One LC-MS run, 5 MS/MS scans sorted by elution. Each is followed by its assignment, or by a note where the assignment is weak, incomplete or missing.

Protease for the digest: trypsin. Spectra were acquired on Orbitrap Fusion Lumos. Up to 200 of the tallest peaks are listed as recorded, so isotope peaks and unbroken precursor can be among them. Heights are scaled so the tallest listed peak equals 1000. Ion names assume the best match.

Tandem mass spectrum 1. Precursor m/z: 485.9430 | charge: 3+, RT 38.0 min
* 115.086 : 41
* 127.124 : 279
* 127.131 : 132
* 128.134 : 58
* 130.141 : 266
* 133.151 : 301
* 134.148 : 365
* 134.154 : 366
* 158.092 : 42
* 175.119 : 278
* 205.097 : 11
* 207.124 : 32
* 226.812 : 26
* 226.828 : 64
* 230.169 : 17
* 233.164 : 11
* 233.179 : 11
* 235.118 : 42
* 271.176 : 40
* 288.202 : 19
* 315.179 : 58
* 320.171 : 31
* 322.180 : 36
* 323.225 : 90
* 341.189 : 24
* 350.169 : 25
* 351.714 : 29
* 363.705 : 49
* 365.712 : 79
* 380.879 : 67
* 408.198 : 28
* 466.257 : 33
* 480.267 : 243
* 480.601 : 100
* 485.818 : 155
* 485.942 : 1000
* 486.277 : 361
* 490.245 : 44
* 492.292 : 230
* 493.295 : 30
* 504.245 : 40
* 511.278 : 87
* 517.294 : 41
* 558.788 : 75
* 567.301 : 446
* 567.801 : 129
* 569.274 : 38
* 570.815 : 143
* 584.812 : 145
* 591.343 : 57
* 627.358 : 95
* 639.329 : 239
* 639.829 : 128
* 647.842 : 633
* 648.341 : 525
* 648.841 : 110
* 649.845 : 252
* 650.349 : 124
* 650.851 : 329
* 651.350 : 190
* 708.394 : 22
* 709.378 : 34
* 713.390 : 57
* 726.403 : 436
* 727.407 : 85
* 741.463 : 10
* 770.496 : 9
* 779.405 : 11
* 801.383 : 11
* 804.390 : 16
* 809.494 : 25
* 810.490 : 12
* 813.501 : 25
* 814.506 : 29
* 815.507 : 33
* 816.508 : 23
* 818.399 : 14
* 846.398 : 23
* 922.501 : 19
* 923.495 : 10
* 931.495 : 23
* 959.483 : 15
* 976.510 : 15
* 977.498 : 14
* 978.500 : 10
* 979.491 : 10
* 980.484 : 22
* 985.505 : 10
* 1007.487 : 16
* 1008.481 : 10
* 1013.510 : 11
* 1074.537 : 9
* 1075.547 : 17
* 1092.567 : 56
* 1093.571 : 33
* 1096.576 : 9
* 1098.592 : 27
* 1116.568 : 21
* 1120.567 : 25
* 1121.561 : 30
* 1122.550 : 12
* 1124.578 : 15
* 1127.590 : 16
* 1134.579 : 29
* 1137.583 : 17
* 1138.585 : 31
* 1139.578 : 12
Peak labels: reporter ion (127.124); reporter ion (127.131); reporter ion (128.134); reporter ion (130.141); reporter ion (133.151); reporter ion (134.148); reporter ion (134.154); y1-NH3 (158.092); y1 (175.119); y2-NH3 (271.176); y2 (288.202); y5^2+ (315.179); y6^2+ (363.705); b4^2+ (365.712); precursor-NH3^3+ (480.267); precursor-NH3^3+ isotope (480.601); precursor^3+ (485.942); precursor^3+ isotope (486.277); y4 (492.292); y4 isotope (493.295); b7^2+ (511.278); b2 (517.294); b8^2+ (584.812); y6-NH3 (709.378); b4-NH3 (713.390); y6 (726.403); y6 isotope (727.407); y8-NH3 (922.501)
Peptide: [+304.2071]-Q[-17.0265]TGRPHGFLR 70%

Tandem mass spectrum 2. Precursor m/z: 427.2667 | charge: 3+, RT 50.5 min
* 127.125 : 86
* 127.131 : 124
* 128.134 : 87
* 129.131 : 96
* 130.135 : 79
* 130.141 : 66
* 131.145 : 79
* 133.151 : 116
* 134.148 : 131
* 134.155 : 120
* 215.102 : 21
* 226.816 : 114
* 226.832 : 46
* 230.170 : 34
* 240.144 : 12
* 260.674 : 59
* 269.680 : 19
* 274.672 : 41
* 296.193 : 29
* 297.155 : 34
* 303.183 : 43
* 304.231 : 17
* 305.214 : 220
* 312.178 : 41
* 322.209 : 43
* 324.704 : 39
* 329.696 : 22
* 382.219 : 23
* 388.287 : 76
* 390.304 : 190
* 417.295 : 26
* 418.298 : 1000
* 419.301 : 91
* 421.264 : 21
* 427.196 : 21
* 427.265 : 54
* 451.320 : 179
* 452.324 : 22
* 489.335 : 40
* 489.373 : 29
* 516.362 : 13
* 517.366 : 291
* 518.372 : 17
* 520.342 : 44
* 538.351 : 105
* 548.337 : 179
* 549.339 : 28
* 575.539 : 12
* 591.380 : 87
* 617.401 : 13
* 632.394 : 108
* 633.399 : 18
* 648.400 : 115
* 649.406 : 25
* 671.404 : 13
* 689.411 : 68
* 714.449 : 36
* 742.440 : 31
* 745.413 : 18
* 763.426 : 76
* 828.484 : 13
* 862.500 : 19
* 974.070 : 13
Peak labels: nothing assigned
Peptide: unknown

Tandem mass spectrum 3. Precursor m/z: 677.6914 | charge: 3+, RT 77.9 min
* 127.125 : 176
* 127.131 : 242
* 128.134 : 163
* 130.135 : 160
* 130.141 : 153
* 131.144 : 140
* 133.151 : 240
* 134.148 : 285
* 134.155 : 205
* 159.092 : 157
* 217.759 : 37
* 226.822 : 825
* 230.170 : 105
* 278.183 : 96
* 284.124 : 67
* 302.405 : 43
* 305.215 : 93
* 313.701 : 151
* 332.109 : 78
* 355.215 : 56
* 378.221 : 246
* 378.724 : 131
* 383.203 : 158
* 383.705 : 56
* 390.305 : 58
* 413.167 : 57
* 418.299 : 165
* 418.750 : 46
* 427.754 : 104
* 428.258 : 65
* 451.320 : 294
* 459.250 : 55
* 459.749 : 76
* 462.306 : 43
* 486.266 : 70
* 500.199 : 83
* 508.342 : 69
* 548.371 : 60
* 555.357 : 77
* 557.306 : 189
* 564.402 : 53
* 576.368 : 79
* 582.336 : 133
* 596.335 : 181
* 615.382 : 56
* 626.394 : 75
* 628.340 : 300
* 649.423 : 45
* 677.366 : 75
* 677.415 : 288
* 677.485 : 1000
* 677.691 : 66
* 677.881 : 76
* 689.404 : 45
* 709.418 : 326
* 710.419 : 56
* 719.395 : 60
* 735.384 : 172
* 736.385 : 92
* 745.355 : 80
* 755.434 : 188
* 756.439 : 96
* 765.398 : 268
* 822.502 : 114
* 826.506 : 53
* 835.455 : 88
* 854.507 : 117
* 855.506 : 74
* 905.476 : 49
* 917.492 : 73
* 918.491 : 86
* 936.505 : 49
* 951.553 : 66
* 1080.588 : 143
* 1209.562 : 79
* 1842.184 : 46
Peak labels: reporter ion (127.125); reporter ion (127.131); reporter ion (128.134); reporter ion (130.135); reporter ion (130.141); reporter ion (131.144); reporter ion (133.151); reporter ion (134.148); reporter ion (134.155); imm(W) (159.092); internal-APS[+27.9949] (284.124); intact tag (305.215); y7^2+ (383.203); y7^2+ isotope (383.705); y4 (486.266); y5 (557.306); b3 (596.335); y6 (628.340); precursor^3+ (677.691); b4 (709.418); b4 isotope (710.419); y7 (765.398); b5 (822.502); b6 (951.553); b7 (1080.588); y10 (1209.562)
Peptide: [+304.2071]-GYALLEEWHAAPS[+27.9949]VR 85%
Precursor error: -1.1 ppm; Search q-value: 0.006; Protein's organism: Bdellovibrio bacteriovorus

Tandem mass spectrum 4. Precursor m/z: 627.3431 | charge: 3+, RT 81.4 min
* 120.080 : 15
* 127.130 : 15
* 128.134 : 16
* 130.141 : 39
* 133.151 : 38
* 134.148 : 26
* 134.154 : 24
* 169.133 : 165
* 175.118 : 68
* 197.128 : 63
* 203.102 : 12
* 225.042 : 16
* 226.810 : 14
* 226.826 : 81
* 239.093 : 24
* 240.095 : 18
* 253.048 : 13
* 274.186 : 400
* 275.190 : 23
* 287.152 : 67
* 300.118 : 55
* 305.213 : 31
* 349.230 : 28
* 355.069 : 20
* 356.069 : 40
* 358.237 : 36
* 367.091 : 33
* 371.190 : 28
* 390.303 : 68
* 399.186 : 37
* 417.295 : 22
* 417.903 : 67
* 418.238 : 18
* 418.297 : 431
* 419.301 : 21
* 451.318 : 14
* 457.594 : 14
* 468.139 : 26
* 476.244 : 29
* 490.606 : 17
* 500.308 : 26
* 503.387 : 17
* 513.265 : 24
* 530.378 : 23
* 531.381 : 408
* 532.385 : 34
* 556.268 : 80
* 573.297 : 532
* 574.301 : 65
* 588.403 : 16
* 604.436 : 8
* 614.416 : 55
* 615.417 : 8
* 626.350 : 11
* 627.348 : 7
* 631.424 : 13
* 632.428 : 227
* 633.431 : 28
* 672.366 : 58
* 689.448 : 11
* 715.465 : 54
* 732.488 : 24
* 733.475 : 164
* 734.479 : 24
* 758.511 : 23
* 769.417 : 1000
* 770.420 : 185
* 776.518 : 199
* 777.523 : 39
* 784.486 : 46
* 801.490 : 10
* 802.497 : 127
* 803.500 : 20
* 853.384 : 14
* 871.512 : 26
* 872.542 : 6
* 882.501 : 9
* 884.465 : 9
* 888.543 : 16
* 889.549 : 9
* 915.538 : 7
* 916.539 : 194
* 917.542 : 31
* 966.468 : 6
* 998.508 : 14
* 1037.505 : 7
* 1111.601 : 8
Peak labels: reporter ion (127.130); reporter ion (128.134); reporter ion (130.141); reporter ion (133.151); reporter ion (134.148); reporter ion (134.154); internal-PV-CO (169.133); y1 (175.118); internal-PV (197.128); internal-TT (203.102); internal-TC[+47.9847] (253.048); y2 (274.186); y2 isotope (275.190); y5^2+ (287.152); internal-PSD (300.118); intact tag (305.213); internal-TC[+47.9847]N (367.091); a1 (390.303); internal-VPSD (399.186); b1 (418.297); b1 isotope (419.301); internal-TTC[+47.9847]N (468.139); y4 (476.244); a2 (503.387); b2 (531.381); b2 isotope (532.385); y5-NH3 (556.268); y5 (573.297); y5 isotope (574.301); a3 (604.436); b3-H2O (614.416); b3-H2O isotope (615.417); b3 (632.428); b3 isotope (633.431); y6 (672.366); b4-H2O (715.465); b4 (733.475); b4 isotope (734.479); y7 (769.417); y7 isotope (770.420); y8 (882.501); b5 (884.465); b6 (998.508); b7 (1111.601)
Peptide: [+304.2071]-LLTTC[+47.9847]NIPVPSDVR 90%
Precursor error: +1.5 ppm; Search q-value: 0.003

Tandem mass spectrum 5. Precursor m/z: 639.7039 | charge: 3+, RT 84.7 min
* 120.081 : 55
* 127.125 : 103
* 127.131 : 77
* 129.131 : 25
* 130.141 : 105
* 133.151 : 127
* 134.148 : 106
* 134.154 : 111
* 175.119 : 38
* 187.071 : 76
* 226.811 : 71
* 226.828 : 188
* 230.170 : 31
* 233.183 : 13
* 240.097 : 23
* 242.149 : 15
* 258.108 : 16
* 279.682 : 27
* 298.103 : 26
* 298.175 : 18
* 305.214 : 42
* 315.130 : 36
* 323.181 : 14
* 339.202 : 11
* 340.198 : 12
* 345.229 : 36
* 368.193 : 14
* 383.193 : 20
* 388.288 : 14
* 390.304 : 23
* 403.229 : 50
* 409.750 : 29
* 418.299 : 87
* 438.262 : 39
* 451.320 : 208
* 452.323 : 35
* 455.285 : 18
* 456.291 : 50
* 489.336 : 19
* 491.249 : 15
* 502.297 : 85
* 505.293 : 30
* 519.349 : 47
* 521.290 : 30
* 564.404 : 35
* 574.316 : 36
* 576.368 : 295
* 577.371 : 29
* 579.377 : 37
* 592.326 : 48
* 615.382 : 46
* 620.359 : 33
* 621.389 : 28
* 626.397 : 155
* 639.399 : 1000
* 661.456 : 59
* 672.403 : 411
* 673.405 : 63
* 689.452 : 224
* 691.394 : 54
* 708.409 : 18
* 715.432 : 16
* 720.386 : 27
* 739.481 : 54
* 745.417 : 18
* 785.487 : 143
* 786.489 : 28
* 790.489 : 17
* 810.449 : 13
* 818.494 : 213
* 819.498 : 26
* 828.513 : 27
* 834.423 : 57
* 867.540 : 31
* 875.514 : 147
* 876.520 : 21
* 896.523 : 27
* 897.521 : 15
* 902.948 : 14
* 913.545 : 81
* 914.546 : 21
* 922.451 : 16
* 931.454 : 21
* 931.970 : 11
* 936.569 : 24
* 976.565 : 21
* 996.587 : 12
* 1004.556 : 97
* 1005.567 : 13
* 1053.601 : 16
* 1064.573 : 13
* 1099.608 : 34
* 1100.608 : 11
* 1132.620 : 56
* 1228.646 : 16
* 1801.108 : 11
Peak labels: reporter ion (127.125); reporter ion (127.131); reporter ion (129.131); reporter ion (130.141); reporter ion (133.151); reporter ion (134.148); reporter ion (134.154); y1 (175.119); internal-EG (187.071); internal-EQ-H2O (240.097); internal-QL (242.149); internal-EQ (258.108); intact tag (305.214); internal-GEQ (315.130); a1 (390.304); y3 (403.229); b1 (418.299); y4 (502.297); b2 (519.349); b3 (576.368); b3 isotope (577.371); y5 (615.382); a4 (661.456); y6 (672.403); y6 isotope (673.405); b4 (689.452); y7 (785.487); y7 isotope (786.489); b5 (818.494); b5 isotope (819.498); b6 (875.514); b6 isotope (876.520); y8-NH3 (896.523); y8-NH3 isotope (897.521); y8 (913.545); y8 isotope (914.546); a7 (976.565); b7 (1004.556); b7 isotope (1005.567); y10 (1099.608); y10 isotope (1100.608); b8 (1132.620); y11 (1228.646)
Peptide: [+304.2071]-LTGLEGEQLGIVS[+27.9949]LR 90%
Precursor error: -0.2 ppm; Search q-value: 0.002